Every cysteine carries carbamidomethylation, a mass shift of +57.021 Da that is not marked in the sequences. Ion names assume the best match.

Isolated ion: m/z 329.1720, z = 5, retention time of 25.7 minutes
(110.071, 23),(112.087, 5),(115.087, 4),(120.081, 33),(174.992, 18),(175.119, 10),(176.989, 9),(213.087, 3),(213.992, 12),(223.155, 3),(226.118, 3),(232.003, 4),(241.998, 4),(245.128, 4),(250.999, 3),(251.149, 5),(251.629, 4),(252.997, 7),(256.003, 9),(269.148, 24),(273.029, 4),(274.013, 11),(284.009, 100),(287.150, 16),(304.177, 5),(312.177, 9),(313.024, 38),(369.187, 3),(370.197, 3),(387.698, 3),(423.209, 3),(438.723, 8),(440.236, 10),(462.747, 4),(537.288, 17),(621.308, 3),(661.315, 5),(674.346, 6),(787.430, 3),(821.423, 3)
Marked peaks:
175.119  y1 +R
312.177  y2 +H
440.236  y3 +Q
537.288  y4 +P
269.148  y4++
674.346  y5 +H
787.430  y6 +L
462.747  y7++ +H
621.308  y10++ +DTT
304.177  b2 +FR
369.187  b9+++
423.209  y3-NH3
661.315  y11-NH3++
287.150  b2-NH3
821.423  parent++
110.071  imm. H
112.087  imm. R-NH3
120.081  imm. F
What it could be:
1. FRPDTTHLHPQHR 99%
Modified residues: none | Formula: C72H108N26O19 | Theoretical neutral mass: 1640.8284 Da | Precursor mass error: -2.9 ppm | Bond coverage: 9 of 12

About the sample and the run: Sampled organism(s): Homo sapiens. MS2 fragmentation method: HCD.